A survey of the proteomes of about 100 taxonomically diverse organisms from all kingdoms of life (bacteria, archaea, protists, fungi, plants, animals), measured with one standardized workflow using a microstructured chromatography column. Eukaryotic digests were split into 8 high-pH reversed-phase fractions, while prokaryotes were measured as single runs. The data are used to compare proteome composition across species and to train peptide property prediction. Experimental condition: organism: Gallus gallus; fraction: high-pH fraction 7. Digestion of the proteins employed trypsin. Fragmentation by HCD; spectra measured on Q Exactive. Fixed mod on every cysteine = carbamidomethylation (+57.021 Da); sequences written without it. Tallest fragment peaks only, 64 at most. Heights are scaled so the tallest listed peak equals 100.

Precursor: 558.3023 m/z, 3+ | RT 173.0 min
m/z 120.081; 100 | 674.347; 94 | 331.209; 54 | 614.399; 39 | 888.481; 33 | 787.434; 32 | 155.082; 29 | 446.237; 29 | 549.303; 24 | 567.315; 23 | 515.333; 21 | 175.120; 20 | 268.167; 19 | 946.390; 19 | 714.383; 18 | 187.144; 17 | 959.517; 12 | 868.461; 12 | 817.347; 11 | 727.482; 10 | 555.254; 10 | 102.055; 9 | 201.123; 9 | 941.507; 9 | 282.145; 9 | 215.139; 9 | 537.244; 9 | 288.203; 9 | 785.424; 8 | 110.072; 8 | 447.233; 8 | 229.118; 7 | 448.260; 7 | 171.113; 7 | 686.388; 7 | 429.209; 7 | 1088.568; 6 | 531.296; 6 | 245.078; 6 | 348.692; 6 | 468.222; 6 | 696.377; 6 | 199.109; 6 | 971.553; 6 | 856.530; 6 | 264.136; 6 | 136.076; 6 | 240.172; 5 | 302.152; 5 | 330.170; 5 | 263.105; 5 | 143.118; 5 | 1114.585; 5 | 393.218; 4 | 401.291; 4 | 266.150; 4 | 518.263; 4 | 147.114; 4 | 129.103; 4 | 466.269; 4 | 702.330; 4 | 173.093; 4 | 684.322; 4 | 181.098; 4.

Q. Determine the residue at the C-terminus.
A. R = arginine.

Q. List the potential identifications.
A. PGLPTTFATLDIDGVR
Estimated probability: 99%

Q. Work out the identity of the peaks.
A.
120.08  imm. F
674.35  y6
331.21  y3
888.48  y8
787.43  y7
155.08  b2
446.24  y4
549.30  b6-H2O
567.32  b6
175.12  y1
268.17  b3
714.38  b7
187.14  int. TL-CO
959.52  y9
868.46  b9-H2O
201.12  int. LD-CO
941.51  y9-H2O
215.14  int. TL
785.42  b8
229.12  int. LD
448.26  b5-H2O
171.11  int. GL
686.39  a7
429.21  y4-NH3
1088.57  y10-H2O
696.38  b7-H2O
199.11  int. PT
240.17  a3
330.17  int. TLD
143.12  int. GL-CO
1114.59  b11
518.26  int. PTTFA
466.27  b5
173.09  int. AT
181.10  int. PT-H2O

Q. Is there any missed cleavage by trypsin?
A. The peptide contains none.

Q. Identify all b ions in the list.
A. b2, b3, b5, b6, b7, b8 and b11.

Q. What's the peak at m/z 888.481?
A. That's y8 at m/z 888.481, in other words the last 8 residues (TLDIDGVR), charge 1+.

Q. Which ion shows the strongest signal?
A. The peak at m/z 120.081 is assigned to imm. F, which represents the immonium ion of phenylalanine.